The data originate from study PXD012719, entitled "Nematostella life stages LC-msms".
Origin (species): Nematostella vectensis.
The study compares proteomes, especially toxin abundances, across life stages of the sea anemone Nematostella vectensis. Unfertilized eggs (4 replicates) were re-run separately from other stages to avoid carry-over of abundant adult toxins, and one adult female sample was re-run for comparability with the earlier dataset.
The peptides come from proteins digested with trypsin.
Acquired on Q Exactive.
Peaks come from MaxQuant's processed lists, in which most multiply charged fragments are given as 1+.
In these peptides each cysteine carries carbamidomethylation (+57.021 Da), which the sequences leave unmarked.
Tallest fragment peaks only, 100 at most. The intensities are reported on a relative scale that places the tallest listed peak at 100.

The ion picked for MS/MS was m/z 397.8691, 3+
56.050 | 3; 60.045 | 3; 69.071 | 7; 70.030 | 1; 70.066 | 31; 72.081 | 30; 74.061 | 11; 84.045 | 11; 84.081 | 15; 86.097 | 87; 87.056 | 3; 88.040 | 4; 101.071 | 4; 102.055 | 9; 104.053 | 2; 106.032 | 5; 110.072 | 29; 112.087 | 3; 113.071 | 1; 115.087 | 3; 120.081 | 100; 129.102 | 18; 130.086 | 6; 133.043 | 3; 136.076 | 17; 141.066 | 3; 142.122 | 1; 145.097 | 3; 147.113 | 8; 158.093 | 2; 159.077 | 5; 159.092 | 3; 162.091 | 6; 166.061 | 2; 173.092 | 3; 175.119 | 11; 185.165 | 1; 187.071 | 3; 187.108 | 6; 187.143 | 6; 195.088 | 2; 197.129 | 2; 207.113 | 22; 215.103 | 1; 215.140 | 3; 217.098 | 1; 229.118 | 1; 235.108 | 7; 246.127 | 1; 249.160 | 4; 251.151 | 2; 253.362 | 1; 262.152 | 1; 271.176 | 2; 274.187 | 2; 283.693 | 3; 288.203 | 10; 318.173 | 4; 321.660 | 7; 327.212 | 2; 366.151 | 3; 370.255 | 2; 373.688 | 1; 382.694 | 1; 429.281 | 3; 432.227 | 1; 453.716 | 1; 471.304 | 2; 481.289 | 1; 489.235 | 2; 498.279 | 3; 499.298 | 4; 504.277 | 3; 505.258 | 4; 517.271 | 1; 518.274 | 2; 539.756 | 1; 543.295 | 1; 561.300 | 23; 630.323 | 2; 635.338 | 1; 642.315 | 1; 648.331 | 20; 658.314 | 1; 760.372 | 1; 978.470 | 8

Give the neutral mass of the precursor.
1190.585 Da, the result of (m/z minus 1.00728) times 3.

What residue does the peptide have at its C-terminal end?
The residue is arginine (R).

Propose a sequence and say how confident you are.
#1 ITATYHGCIR: 0.99

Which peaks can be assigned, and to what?
86.097: L/I immonium; 110.072: H immonium; 136.076: Y immonium; 175.119: y1; 74.061: T immonium; 288.203: y2; 321.660: y5++; 187.143: a2; 505.258: y4; 112.087: R-NH3 immonium; 215.140: b2; 133.043: C(cam) immonium; 271.176: y2-NH3; 158.093: y1-NH3; 197.129: b2-H2O; 489.235: y8++; 539.756: y9++; 642.315: y5; 453.716: y7++

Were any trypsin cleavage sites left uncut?
None present.

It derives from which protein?
Laminin G domain-containing protein (NEMVEDRAFT_v1g110991, A7SAH0), residues 87 to 96.

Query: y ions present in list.
y1, y2, y4, y5, y7, y8 and y9.